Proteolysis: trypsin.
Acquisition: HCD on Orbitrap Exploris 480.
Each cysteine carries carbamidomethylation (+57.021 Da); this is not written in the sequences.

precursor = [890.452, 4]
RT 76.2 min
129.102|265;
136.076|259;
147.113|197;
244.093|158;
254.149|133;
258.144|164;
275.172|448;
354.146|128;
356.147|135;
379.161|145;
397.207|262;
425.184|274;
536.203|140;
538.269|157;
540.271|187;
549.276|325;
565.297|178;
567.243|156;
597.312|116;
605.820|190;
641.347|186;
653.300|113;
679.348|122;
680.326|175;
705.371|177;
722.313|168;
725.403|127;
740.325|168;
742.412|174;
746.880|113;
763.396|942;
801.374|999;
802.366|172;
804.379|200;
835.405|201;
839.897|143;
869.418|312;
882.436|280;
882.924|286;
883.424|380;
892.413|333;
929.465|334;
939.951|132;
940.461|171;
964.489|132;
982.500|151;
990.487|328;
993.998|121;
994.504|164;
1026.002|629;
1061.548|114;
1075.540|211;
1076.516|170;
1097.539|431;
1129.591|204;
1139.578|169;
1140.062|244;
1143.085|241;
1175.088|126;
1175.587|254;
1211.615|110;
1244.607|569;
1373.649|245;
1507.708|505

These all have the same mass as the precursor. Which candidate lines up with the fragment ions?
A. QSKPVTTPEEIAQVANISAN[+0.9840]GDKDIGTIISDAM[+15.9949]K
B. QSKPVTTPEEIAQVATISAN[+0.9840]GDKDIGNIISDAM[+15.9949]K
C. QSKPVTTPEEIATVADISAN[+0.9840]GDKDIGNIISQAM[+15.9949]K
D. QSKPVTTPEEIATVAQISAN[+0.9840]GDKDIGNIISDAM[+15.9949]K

Candidate B: QSKPVTTPEEIAQVATISAN[+0.9840]GDKDIGNIISDAM[+15.9949]K.

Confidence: fairly confident, 95%
Annotation: 1026.002 [y20²⁺]; 1097.539 [b10]; 883.424 [y17²⁺]; 990.487 [y19²⁺]; 549.276 [b10²⁺]; 129.102 [y1-H2O]; 397.207 [y7²⁺]; 1175.587 [b23-NH3²⁺]; 1143.085 [y23-CH4SO²⁺]; 1075.540 [y21²⁺]; 804.379 [y15²⁺]; 147.113 [y1]; 605.820 [b11²⁺]; 540.271 [b10-H2O²⁺]; 641.347 [b12²⁺]; 705.371 [b13²⁺]; 680.326 [y6]; 742.412 [b7]; 940.461 [y18²⁺ isotope]; 1139.578 [y22²⁺]; 994.504 [y20-CH4SO²⁺ isotope]; 244.093 [int(AN[+0.9840]G)]; 567.243 [y5]; 839.897 [y16²⁺]; 356.147 [int(PEE)]; 939.951 [y18²⁺]; 964.489 [y9]; 1175.088 [y23²⁺]; 993.998 [y20-CH4SO²⁺]; 597.312 [b11-NH3²⁺]; 746.880 [y14²⁺]